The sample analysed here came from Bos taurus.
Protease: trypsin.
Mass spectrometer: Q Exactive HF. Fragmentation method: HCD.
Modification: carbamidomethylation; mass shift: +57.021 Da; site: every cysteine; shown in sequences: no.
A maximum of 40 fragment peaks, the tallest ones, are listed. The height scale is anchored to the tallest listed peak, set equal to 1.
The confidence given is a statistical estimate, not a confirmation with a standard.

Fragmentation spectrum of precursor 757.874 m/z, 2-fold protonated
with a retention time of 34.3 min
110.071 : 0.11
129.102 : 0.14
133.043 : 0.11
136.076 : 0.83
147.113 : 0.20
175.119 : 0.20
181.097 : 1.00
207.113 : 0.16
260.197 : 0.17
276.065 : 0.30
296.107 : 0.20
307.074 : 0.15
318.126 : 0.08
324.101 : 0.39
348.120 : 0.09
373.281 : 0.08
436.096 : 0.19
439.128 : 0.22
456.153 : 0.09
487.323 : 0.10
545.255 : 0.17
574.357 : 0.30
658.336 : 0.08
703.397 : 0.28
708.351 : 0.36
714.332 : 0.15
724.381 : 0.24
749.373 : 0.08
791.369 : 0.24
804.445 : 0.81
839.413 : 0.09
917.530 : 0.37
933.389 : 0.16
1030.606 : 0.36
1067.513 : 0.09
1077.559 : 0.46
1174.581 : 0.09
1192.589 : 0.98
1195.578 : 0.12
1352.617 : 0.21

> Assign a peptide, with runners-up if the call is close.
YRDQIDYIICR (confident)

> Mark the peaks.
175.119 = y1 | 724.381 = y5 | 839.413 = y6 | 1195.578 = y9 | 791.369 = b6 | 1067.513 = b8 | 318.126 = y2-NH3 | 658.336 = b5-H2O | 133.043 = immonium C(cam) | 136.076 = immonium Y
Likely co-fragmented peptide: YCDCLTESNLIK, charge 2, m/z 758.34; its peaks: 147.113 = y1 | 260.197 = y2 | 324.101 = b2 | 373.281 = y3 | 439.128 = b3 | 487.323 = y4 | 574.357 = y5 | 703.397 = y6 | 804.445 = y7 | 917.530 = y8 | 1077.559 = y9 | 1192.589 = y10 | 1352.617 = y11